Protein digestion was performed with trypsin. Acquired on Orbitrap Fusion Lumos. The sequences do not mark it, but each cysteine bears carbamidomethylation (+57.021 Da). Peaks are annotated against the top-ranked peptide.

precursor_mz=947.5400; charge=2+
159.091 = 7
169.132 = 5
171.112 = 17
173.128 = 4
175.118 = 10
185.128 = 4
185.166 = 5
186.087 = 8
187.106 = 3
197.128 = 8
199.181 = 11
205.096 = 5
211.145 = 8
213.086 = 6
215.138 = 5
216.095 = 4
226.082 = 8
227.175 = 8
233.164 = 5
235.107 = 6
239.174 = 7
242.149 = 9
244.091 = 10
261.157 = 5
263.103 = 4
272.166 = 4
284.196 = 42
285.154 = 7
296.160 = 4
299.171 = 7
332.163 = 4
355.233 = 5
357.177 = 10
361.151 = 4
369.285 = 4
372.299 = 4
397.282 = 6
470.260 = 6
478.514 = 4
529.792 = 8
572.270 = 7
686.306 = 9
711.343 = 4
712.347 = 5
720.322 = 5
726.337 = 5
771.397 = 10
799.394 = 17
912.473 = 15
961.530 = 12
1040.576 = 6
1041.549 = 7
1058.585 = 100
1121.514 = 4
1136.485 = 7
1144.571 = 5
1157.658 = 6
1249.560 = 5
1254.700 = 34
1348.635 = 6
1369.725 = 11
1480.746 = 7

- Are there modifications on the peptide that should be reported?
  Modifications to report: none.

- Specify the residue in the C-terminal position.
  Residue: lysine (K).

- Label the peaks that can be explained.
  961.530  y8
1058.585  y9 +P
529.792  y9^2+
1157.658  y10 +V
1254.700  y11 +P
1369.725  y12 +D
171.112  b2 +GL
284.196  b3 +L
397.282  b4 +L
1040.576  y9-H2O
1041.549  y9-NH3
1480.746  y13-NH3
369.285  a4
169.132  PV-CO internal
197.128  PV internal
199.181  LL-CO internal
213.086  DP internal
215.138  TL internal
216.095  QD-CO internal
227.175  LL internal
233.164  IF-CO internal
242.149  LQ internal
244.091  QD internal
261.157  IF internal
296.160  PPT internal
355.233  LLQ internal
357.177  LQD internal
470.260  LLQD internal

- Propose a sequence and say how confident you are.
  GLLLQDPVPPTLENIFK
Assignment confidence: 99%
Alternative assignments: n/a

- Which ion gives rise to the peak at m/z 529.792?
  At m/z 529.792 the ion is y9^2+, which denotes the last 9 residues (PPTLENIFK), charge 2+.

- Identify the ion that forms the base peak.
  mz=1058.585; ion=y9; description=the last 9 residues (PPTLENIFK), charge 1+

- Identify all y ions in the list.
  y8, y9, y10, y11 and y12.